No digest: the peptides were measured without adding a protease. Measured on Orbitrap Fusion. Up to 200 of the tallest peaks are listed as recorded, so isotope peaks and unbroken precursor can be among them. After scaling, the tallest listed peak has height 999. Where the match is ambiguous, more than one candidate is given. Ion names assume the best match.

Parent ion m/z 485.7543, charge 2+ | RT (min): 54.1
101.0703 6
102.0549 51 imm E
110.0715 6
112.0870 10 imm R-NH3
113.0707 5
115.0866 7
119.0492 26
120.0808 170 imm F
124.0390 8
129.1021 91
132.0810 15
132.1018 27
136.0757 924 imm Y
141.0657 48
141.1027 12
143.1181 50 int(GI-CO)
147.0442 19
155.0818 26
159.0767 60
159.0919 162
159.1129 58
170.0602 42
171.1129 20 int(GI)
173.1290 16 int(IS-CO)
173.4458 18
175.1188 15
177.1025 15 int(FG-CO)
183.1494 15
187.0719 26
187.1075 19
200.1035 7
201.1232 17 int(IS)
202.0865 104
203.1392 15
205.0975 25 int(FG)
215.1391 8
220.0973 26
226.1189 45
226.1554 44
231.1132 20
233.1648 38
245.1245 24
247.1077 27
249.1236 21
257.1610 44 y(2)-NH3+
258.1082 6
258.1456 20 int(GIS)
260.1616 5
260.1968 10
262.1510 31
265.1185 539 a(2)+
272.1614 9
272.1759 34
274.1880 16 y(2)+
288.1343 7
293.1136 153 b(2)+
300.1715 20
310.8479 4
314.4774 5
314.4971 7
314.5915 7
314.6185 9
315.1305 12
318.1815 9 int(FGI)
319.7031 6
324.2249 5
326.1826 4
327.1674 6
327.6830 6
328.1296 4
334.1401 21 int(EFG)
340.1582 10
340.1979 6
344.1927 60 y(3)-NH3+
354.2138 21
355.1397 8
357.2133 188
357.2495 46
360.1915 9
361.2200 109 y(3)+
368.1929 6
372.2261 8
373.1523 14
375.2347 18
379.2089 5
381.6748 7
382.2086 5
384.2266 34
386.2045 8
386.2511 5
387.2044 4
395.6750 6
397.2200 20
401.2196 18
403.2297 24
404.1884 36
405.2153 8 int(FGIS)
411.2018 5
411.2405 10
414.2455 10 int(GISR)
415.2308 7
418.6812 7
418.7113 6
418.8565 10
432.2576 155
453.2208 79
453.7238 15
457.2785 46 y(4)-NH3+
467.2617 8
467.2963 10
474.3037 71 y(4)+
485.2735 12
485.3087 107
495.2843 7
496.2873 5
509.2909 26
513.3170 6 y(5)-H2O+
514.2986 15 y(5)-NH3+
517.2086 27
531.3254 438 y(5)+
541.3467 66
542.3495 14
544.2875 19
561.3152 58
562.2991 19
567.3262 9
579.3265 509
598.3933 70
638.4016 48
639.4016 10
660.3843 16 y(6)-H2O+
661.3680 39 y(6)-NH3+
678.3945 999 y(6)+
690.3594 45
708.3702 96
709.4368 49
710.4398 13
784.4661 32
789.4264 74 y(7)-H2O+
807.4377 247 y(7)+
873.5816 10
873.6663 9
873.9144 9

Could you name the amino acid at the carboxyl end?
That is valine (V).

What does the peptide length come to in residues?
The peptide is 8 residues long.

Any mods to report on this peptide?
Modifications to report: none.

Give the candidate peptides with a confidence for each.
{"YEFGISRV": "99%"}
Another precursor seems to contribute: GEWIKPGAI (2+, m/z 485.77): y(1)+ 132.1018, b(2)+ 187.0719, y(2)+ 203.1392, y(3)+ 260.1616, y(4)+ 357.2133, b(3)+ 373.1523, y(5)+ 485.3087, y(6)+ 598.3933